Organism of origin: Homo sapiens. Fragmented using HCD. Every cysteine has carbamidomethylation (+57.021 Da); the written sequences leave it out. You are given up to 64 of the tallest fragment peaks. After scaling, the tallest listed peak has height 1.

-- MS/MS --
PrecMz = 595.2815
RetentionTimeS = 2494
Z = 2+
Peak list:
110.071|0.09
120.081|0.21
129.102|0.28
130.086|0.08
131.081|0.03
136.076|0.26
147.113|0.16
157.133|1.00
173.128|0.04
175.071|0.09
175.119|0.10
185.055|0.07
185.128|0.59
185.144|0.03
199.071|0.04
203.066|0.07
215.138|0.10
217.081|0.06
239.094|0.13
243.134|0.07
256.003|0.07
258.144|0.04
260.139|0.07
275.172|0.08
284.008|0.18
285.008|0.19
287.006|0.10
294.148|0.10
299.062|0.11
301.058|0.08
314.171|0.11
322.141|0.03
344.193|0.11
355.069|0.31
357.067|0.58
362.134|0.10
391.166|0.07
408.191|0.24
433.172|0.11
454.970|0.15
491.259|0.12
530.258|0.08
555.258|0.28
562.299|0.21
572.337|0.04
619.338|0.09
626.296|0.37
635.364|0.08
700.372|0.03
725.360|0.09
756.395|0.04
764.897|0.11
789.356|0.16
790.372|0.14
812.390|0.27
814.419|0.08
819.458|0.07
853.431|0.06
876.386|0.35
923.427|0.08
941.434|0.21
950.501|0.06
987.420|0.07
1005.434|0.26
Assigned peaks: 147.113 (y1), 294.148 (y2), 408.191 (y3), 555.258 (y4), 626.296 (y5), 789.356 (y6), 876.386 (y7), 1005.434 (y8), 185.128 (b2), 314.171 (b3), 129.102 (y1-H2O), 130.086 (y1-NH3), 344.193 (y3-CH4SO), 391.166 (y3-NH3), 491.259 (y4-CH4SO), 562.299 (y5-CH4SO), 725.360 (y6-CH4SO), 812.390 (y7-CH4SO), 941.434 (y8-CH4SO), 987.420 (y8-H2O), 157.133 (a2), 199.071 (int(ES-H2O)), 215.138 (int(LE-CO)), 217.081 (int(ES)), 243.134 (int(LE)), 322.141 (int(SYA)), 120.081 (Imm-F), 136.076 (Imm-Y)
Peptide matches:
#1 ALESYAFNM[Oxidation]K: very strong
Modifications: oxidation on M9; Elemental formula: C53H80N12O17S; Error: -0.1 ppm; Bonds covered: 8 of 9